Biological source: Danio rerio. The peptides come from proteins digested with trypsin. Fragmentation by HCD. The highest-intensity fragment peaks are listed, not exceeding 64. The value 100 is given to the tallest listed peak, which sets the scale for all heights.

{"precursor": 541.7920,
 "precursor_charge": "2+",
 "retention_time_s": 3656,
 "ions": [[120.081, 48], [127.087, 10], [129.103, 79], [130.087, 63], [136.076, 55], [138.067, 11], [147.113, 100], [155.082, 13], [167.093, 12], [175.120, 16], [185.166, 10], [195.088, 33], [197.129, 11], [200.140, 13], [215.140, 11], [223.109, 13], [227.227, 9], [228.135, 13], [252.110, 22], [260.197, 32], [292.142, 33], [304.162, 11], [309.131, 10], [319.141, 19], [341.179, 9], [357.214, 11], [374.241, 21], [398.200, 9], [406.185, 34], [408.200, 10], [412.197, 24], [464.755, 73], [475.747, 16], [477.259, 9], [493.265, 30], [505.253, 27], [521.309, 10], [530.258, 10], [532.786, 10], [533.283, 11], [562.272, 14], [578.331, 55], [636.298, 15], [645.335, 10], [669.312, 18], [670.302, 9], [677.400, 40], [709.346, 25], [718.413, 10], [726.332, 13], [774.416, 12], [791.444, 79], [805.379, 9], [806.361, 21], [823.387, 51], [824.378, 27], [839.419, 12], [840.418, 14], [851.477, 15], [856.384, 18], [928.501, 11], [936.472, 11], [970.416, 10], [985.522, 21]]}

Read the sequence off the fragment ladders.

Precursor at m/z 541.7920 and 2+, hence neutral mass 1081.569 Da.

From a start of water plus a proton (19.018), the y ions read from the C-terminal end:
y1 147.113: +128.095 = K
y2 260.197: +113.084 = L/I
y3 374.241: +114.044 = N
y4 521.309: +147.068 = F
y5 578.331: +57.022 = G
y6 677.400: +99.069 = V
y7 791.444: +114.044 = N
y8 928.501: +137.057 = H
y9 985.522: +57.021 = G
Remaining mass between the last y ion and MH+: 97.05 = P

b ions: N-terminus first, starting mass one proton (1.007):
b2 155.082: +154.075 = a mass that would fit G + P
b3 292.142: +137.060 = H
b4 406.185: +114.043 = N
b5 505.253: +99.068 = V
b6 562.272: +57.019 = G
b7 709.346: +147.074 = F
b8 823.387: +114.041 = N
b9 936.472: +113.085 = L/I
From the last b ion up to MH+ less water: 128.09 = K

Peptide matched to the spectrum: PGHNVGFNIK, computed mass 1081.567 Da. Note that the steps do not separate L from I.

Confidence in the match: 99%
Identified fragments: 147.113 (y1+), 260.197 (y2+), 374.241 (y3+), 521.309 (y4+), 578.331 (y5+), 677.400 (y6+), 791.444 (y7+), 928.501 (y8+), 464.755 (y8++), 985.522 (y9+), 493.265 (y9++), 155.082 (b2+), 292.142 (b3+), 406.185 (b4+), 505.253 (b5+), 562.272 (b6+), 709.346 (b7+), 823.387 (b8+), 412.197 (b8++), 936.472 (b9+), 129.103 (y1-H2O+), 130.087 (y1-NH3+), 357.214 (y3-NH3+), 774.416 (y7-NH3+), 805.379 (b8-H2O+), 806.361 (b8-NH3+), 127.087 (a2+), 477.259 (a5+), 532.786 (parent-H2O++), 533.283 (parent-NH3++), 167.093 (internal GH-CO), 195.088 (internal GH), 200.140 (internal NI-CO), 228.135 (internal NI), 252.110 (internal HN), 309.131 (internal GHN), 319.141 (internal GFN), 408.200 (internal GHNV), 120.081 (Imm-F)